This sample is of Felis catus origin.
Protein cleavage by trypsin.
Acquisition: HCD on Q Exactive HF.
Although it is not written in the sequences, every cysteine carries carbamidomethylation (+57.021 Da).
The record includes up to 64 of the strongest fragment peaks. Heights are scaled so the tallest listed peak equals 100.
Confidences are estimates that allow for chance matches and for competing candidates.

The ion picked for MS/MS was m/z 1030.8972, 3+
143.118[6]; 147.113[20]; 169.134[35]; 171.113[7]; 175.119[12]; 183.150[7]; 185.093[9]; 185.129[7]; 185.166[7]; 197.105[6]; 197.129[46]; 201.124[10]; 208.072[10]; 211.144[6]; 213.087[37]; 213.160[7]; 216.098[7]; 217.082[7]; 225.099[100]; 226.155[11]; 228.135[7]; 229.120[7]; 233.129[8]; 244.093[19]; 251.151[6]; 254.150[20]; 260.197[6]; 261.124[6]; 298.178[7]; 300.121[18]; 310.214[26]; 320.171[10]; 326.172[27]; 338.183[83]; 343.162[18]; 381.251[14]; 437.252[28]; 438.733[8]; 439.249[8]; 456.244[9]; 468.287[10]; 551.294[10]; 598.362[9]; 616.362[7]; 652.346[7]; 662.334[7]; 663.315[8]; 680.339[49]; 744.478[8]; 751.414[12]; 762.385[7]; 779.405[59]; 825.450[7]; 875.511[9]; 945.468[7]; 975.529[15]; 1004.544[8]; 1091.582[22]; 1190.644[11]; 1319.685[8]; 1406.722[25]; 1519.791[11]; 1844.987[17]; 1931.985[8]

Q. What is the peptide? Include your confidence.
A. SHLVNEVPVLASPDLLSEVSEMKQDLIK (secure)

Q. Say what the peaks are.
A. {"y(1)": 147.113, "y(2)": 260.197, "y(5)": 616.362, "y(7)": 875.511, "y(8)": 1004.544, "y(9)": 1091.582, "y(10)": 1190.644, "y(11)": 1319.685, "y(12)": 1406.722, "y(13)": 1519.791, "y(16)": 1844.987, "y(17)": 1931.985, "b(2)": 225.099, "b(3)": 338.183, "b(4)": 437.252, "b(5)": 551.294, "b(6)": 680.339, "b(7)": 779.405, "b(8)^2+": 438.733, "b(9)": 975.529, "y(5)-18": 598.362, "b(3)-18": 320.171, "b(6)-18": 662.334, "b(6)-17": 663.315, "b(7)-17": 762.385, "a(2)": 197.105, "a(6)": 652.346, "a(7)": 751.414, "VP-28 internal": 169.134, "SP internal": 185.093, "LA internal": 185.129, "LV-28 internal": 185.166, "VP internal": 197.129, "LS internal": 201.124, "PD internal": 213.087, "LV internal": 213.160, "NE-28 internal": 216.098, "SE internal": 217.082, "EV internal": 229.120, "NE internal": 244.093, "HL internal": 251.151, "SPD internal": 300.121, "PVL internal": 310.214, "EVP internal": 326.172, "VNE internal": 343.162, "PVLA internal": 381.251, "LVNE internal": 456.244}